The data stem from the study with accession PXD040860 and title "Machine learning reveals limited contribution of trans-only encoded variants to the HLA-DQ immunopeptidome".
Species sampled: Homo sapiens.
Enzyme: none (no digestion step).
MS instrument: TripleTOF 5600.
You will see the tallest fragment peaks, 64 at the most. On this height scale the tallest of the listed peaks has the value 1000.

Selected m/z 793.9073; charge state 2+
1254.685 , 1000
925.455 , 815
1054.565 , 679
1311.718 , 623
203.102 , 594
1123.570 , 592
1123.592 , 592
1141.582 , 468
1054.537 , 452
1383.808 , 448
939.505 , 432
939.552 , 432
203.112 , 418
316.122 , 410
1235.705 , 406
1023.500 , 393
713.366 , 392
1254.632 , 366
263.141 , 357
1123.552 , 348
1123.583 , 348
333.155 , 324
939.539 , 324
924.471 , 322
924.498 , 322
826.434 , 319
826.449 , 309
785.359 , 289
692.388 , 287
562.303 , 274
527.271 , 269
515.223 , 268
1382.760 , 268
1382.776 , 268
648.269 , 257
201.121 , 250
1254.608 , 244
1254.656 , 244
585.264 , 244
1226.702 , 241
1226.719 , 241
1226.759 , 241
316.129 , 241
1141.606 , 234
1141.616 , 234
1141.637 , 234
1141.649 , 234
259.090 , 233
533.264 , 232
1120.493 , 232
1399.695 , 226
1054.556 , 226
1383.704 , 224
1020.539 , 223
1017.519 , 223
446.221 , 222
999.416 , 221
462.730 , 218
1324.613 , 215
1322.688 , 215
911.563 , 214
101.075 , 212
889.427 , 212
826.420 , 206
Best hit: GRTPDSVIIDSLGQE (confidence 99%)
Mods: none
Molecular formula: C66H111N19O26
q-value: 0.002
Order not fixed by the main ion series: G1-D5, S6-V7, Q14-E15
Fragment ions: b13 1311.718, b11-H2O 1123.570, b11 1141.582, y3-NH3 316.122, b7 713.366, y12-H2O 1254.632, y3 333.155, b9 939.539, b8 826.449, b11-H2O^2 562.303, b5 527.271, y6 648.269, b12 1254.656, y2-NH3 259.090, y5 533.264, b10 1054.556, y4 446.221, Q immonium 101.075